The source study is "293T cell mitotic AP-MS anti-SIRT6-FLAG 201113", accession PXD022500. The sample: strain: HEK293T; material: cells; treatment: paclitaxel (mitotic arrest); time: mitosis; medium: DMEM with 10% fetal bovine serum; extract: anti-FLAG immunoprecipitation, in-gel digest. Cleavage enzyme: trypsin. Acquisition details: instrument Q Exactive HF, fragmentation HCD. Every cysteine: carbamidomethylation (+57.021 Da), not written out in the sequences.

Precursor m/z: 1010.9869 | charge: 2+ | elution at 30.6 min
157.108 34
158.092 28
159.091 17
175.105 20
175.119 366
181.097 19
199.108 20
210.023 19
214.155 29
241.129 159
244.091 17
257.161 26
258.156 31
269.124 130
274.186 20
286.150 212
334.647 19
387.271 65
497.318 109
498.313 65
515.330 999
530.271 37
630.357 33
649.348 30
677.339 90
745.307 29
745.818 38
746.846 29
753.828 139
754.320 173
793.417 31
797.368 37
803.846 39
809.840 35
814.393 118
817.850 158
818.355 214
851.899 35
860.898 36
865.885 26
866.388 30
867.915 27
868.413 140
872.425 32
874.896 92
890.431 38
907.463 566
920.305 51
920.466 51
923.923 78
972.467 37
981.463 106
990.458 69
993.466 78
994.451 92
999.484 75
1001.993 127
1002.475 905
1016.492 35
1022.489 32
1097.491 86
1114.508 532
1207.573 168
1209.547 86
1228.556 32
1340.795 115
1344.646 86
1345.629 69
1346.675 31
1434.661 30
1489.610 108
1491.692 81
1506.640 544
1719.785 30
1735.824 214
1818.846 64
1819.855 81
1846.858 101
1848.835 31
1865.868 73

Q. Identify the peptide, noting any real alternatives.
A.
- REPFFHGQDNYDQLVR, 0.99

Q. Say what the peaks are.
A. 157.108: y1-H2O, 158.092: y1-NH3, 175.119: y1, 244.091: internal-QD, 257.161: y2-NH3, 258.156: a2, 269.124: b2-NH3, 274.186: y2, 286.150: b2, 387.271: y3, 497.318: y4-H2O, 515.330: y4, 530.271: b4, 630.357: y5, 649.348: a5, 677.339: b5, 745.307: b12-NH3^2, 753.828: b12^2, 793.417: y6, 797.368: b6-NH3, 814.393: b6, 817.850: b13^2, 818.355: b13^2 13C, 865.885: b14-NH3^2, 866.388: b14-NH3^2 13C, 868.413: y14^2, 890.431: y7-NH3, 907.463: y7, 923.923: b15^2, 981.463: b8-H2O, 999.484: b8, 1001.993: parent-H2O^2, 1002.475: parent-NH3^2, 1022.489: y8, 1097.491: b9-NH3, 1114.508: b9, 1207.573: y10, 1228.556: b10, 1344.646: y11, 1489.610: b12-NH3, 1491.692: y12, 1506.640: b12, 1735.824: y14, 1818.846: a15, 1819.855: a15 13C, 1846.858: b15

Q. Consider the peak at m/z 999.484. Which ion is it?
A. The ion at m/z 999.484 is b8, corresponding to the first 8 residues (REPFFHGQ), charge 1+.

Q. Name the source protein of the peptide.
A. Casein kinase II subunit alpha' (CSNK2A2, P19784), residues 230 to 245.

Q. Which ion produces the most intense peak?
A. Peak at m/z 515.330, assigned y4: the last 4 residues (QLVR), charge 1+.